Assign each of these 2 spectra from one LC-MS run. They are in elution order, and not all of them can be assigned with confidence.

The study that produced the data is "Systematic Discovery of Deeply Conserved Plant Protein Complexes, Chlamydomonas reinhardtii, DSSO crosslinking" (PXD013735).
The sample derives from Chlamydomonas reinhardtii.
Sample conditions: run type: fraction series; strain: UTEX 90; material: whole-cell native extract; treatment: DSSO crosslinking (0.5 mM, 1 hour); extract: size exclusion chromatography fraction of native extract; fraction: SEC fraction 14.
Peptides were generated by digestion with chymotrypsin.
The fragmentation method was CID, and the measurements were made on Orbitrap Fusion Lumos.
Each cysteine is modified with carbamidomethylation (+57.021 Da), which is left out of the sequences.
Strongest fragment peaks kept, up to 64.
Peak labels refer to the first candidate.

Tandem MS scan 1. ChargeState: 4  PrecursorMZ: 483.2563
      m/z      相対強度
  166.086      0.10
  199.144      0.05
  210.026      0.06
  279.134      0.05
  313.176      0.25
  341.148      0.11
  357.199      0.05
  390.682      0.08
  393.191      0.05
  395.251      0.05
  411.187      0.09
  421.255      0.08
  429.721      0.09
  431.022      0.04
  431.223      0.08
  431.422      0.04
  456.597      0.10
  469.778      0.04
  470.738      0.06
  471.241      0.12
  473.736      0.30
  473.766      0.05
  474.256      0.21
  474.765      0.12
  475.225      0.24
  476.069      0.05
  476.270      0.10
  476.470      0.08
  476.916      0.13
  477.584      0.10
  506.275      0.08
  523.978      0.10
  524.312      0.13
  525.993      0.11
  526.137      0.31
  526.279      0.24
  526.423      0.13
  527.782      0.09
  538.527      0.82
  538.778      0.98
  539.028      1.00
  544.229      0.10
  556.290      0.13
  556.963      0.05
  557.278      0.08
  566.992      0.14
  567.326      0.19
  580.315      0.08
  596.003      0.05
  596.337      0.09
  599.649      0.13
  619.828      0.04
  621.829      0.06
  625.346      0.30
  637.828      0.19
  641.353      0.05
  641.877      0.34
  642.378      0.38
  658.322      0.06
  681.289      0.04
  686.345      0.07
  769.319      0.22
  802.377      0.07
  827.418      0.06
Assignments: none
Proposed peptide: unidentified

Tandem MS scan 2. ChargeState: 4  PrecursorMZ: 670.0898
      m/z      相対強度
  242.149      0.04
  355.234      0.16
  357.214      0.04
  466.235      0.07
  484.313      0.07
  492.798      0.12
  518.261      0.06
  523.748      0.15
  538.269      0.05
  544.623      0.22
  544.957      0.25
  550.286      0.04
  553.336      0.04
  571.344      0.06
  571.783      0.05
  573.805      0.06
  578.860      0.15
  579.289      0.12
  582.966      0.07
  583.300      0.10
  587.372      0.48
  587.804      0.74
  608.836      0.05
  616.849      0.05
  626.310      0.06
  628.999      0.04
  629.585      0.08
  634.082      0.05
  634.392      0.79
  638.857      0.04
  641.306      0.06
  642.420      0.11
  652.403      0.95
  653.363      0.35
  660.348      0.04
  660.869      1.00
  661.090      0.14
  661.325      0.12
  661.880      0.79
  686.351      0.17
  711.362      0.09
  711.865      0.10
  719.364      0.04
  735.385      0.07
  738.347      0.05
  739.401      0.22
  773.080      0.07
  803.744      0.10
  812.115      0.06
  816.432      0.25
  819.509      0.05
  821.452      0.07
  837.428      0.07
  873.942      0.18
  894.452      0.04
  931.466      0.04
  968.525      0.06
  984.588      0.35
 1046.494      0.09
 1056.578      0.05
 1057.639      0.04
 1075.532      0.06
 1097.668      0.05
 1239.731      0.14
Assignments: none
Proposed peptide: none found